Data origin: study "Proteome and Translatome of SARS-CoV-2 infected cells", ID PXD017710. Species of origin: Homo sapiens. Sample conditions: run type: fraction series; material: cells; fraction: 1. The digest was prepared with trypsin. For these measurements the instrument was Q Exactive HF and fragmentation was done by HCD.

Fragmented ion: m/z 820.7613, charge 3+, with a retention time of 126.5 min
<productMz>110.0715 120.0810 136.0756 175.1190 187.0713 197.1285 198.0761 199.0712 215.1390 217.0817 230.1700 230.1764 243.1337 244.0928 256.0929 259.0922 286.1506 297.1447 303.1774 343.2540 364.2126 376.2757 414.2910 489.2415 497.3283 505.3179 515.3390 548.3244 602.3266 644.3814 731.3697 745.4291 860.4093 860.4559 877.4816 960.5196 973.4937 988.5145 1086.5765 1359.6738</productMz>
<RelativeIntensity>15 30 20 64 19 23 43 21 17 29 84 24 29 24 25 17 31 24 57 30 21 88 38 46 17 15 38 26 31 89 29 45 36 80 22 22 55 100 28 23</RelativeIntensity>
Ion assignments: y1 175.1190, y2 303.1774, y4 489.2415, y5 602.3266, y6 731.3697, y7 860.4093, y8 973.4937, y9 1086.5765, y12 1359.6738, b1 343.2540, b2 414.2910, b3 515.3390, b4 644.3814, b5 745.4291, b6 860.4559, b7 988.5145, y2-NH3 286.1506, b3-H2O 497.3283, a7 960.5196, int GE 187.0713, int TD-H2O 199.0712, int EI-CO 215.1390, int TD 217.0817, int EI 243.1337, int DQ 244.0928, int EE 259.0922, cleaved tag 230.1700
Proposed sequence: (tmt)-IATETDQIGSEIIEELGEQR
Conf.: confident
Next best: n/a
Mods: a TMT 6/10/11-plex tag on the N-terminus | Chemical formula: C101[13C]4H175N26[15N]O40 | Calculated mass: 2459.2594 Da | Intensity explained: 75% | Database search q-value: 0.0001 | From protein: Vesicle transport through interaction with t-SNAREs homolog 1B (VTI1B, Q9UEU0) | Residues: 152-171 | Protein's organism: Homo sapiens | Residues the ladder does not order: G9-E11, G17-E18